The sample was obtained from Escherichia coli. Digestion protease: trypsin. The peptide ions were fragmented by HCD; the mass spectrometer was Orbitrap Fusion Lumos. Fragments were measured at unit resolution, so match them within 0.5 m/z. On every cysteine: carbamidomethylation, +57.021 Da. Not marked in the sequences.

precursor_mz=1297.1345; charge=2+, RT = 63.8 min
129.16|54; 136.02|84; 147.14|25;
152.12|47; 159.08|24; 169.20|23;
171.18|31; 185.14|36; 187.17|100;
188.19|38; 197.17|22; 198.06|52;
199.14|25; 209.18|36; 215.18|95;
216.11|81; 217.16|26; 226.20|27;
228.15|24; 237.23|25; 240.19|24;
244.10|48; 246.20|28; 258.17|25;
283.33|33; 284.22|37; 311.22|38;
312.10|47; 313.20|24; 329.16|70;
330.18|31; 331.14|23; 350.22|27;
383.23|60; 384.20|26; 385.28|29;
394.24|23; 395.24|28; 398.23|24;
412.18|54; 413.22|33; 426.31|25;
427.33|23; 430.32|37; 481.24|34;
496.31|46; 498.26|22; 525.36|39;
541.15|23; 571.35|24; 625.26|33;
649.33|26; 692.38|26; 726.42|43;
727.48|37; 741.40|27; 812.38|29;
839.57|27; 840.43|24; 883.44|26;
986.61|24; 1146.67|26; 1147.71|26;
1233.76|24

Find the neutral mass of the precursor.
It is 2592.254 Da, since (m/z − 1.00728) × 2 gives that value.

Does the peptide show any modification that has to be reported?
No modification to report.

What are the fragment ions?
147.14 is y(1) | 246.20 is y(2) | 383.23 is y(3) | 496.31 is y(4) | 625.26 is y(5) | 726.42 is y(6) | 839.57 is y(7) | 986.61 is y(8) | 1146.67 is y(9) | 215.18 is b(2) | 329.16 is b(3) | 430.32 is b(4) | 129.16 is y(1)-H2O | 228.15 is y(2)-H2O | 197.17 is b(2)-H2O | 311.22 is b(3)-H2O | 312.10 is b(3)-NH3 | 412.18 is b(4)-H2O | 525.36 is b(5)-H2O | 187.17 is a(2)

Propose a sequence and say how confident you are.
1. TINTLNDTGSMEAVCFLTELHVK (high)

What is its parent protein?
Cytosol aminopeptidase (pepA, P68768), residues 96 to 118.